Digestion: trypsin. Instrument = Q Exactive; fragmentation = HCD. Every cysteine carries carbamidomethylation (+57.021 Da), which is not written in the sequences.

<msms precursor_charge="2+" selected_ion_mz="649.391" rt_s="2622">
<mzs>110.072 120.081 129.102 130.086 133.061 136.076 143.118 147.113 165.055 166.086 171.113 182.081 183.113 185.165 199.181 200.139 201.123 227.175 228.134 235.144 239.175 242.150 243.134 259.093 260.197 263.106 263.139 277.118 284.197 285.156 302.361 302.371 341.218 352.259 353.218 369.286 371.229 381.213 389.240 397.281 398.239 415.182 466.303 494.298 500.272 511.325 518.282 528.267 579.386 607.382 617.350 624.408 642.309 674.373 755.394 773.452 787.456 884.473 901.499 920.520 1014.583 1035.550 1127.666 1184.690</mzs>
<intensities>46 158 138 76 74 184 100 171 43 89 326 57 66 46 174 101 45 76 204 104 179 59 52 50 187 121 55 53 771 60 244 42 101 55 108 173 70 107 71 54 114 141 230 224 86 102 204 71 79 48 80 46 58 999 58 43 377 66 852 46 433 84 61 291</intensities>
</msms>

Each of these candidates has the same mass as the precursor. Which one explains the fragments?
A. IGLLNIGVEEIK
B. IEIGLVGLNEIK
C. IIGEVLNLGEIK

IGLLNIGVEEIK, listed as A. The b and y ion matches total 16 for A, 5 for B and 7 for C.

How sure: almost certain
What each peak is: {"147.113": "y1", "260.197": "y2", "389.240": "y3", "518.282": "y4", "617.350": "y5", "674.373": "y6", "787.456": "y7", "901.499": "y8", "1014.583": "y9", "1127.666": "y10", "1184.690": "y11", "171.113": "b2", "284.197": "b3", "397.281": "b4", "511.325": "b5", "624.408": "b6", "129.102": "y1-H2O", "130.086": "y1-NH3", "371.229": "y3-H2O", "500.272": "y4-H2O", "884.473": "y8-NH3", "494.298": "b5-NH3", "607.382": "b6-NH3", "143.118": "a2", "369.286": "a4", "199.181": "internal-LL-CO", "200.139": "internal-LN-CO", "227.175": "internal-LL", "228.134": "internal-LN", "243.134": "internal-EI", "259.093": "internal-EE", "285.156": "internal-NIG", "341.218": "internal-LLN", "398.239": "internal-GLLN", "415.182": "internal-GVEE"}